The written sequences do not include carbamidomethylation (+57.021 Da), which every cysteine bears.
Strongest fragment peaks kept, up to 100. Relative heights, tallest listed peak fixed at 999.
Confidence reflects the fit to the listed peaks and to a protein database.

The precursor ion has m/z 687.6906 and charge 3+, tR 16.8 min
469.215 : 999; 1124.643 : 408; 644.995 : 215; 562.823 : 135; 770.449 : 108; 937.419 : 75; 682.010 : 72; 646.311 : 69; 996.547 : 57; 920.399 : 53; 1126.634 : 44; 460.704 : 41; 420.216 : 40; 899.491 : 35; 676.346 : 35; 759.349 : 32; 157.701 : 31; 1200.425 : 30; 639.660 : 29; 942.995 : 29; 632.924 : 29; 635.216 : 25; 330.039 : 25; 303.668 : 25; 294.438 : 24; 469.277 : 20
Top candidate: ANFSVMGMVKSLTKSSM(+15.99)VK
Est. probability: 0.60
Measured neutral mass: 2060.050 Da
What each peak is: y10++ (562.823) | prec-NH3+++ (682.010) | b9-NH3 (920.399) | b9 (937.419) | y9 (996.547) | y10 (1124.643)

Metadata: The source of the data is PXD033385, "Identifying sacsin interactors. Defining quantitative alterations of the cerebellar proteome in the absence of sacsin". Species listed for the study: Homo sapiens and Mus musculus. The sample: strain: C57BL/6; material: cerebellum; genotype: Sacs knockout; extract: whole tissue lysate (8 M urea); method: Orbitrap Exploris 480. The digest was prepared with trypsin. Ions fragmented via HCD.